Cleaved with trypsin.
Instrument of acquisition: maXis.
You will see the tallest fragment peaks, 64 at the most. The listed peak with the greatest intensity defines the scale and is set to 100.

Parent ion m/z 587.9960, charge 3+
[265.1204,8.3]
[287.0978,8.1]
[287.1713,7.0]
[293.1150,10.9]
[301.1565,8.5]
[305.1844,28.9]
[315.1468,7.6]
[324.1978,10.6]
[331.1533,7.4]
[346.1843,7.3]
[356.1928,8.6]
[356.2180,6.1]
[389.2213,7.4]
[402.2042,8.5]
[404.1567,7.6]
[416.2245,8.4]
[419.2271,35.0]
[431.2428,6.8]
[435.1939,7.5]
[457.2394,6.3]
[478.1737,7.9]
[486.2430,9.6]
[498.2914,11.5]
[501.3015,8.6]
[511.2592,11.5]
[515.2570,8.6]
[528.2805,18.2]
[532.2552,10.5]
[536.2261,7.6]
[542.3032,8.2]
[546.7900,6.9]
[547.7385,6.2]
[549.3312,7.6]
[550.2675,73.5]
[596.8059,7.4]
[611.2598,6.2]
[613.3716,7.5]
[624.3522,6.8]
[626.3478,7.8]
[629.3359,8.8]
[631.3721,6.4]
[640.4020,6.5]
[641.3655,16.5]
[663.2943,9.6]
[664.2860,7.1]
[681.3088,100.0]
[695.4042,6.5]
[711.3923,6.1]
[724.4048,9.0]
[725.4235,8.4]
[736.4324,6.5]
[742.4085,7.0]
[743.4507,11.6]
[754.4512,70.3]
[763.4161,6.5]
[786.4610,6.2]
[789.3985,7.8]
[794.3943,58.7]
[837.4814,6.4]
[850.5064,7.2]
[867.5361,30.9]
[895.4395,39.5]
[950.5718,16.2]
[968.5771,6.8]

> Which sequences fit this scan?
{"ILLKGDNITLMMNTGK": "99%"}

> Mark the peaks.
[(287.0978, "GDN internal"), (287.1713, "y3-H2O"), (305.1844, "y3"), (402.2042, "y4-NH3"), (419.2271, "y4"), (532.2552, "y5-H2O"), (550.2675, "y5"), (640.4020, "b6"), (663.2943, "y6-H2O"), (664.2860, "y6-NH3"), (681.3088, "y6"), (736.4324, "b7-H2O"), (754.4512, "b7"), (794.3943, "y7"), (850.5064, "b8-NH3"), (867.5361, "b8"), (895.4395, "y8"), (950.5718, "b9-H2O"), (968.5771, "b9")]